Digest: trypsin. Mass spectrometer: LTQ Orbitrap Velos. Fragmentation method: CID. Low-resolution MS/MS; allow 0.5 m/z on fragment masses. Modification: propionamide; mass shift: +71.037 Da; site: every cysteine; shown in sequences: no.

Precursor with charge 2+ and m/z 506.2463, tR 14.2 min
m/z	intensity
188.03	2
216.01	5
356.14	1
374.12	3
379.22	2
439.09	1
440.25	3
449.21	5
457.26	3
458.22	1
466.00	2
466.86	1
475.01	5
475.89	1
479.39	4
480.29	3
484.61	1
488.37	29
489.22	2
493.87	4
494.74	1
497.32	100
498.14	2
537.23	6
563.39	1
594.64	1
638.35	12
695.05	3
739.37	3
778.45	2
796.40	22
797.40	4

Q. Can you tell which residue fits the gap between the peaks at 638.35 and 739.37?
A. Observed 101.02, residue mass 101.05, matched to threonine (T).

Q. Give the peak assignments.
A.
379.22: y3
480.29: y4
537.23: y5
638.35: y6
739.37: y7
796.40: y8
449.21: y9²⁺
216.01: b2
374.12: b4
778.45: y8-H2O
440.25: y9-H2O²⁺
356.14: b4-H2O
457.26: b5-H2O
497.32: parent-H2O²⁺
797.40: y8 iso1

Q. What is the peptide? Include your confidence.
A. NTGTTGTGFR (99%)

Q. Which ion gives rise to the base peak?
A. The signal at m/z 497.32 is annotated parent-H2O²⁺: the whole peptide after loss of water.

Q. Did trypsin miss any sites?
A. Missed cleavages: none.

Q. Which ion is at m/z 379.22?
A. The signal at m/z 379.22 is annotated y3: the last 3 residues (GFR), charge 1+.

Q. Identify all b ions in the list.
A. b2 and b4.